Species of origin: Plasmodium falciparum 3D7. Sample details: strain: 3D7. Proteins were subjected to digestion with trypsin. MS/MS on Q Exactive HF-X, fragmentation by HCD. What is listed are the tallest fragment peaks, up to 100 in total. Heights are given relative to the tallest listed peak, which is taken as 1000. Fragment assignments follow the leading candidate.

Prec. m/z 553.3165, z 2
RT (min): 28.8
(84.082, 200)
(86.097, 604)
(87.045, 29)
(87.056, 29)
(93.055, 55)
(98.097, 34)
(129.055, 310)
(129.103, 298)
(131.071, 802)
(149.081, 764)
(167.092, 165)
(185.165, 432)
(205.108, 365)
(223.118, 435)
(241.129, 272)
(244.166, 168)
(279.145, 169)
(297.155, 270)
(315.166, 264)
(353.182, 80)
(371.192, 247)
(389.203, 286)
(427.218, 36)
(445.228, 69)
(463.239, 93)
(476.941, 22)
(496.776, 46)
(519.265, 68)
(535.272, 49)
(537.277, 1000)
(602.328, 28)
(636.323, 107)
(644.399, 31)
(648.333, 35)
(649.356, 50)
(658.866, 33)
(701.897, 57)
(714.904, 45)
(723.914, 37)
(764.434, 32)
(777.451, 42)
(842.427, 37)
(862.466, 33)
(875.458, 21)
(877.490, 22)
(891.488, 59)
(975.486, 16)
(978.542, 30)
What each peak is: 84.08 (imm K-NH3), 86.10 (imm L/I), 87.06 (imm N), 129.10 (y1-H2O), 244.17 (y2), 496.78 (y8^2), 602.33 (b5-H2O), 649.36 (y5), 777.45 (y6), 862.47 (b7), 891.49 (y7)
Assignment: LTNKYELPK
Confidence: very likely
Other candidates: nothing close
Modified residues: none
Elemental formula: C51H84N12O15
Calculated mass: 1104.6179 Da
Matched intensity: 19%
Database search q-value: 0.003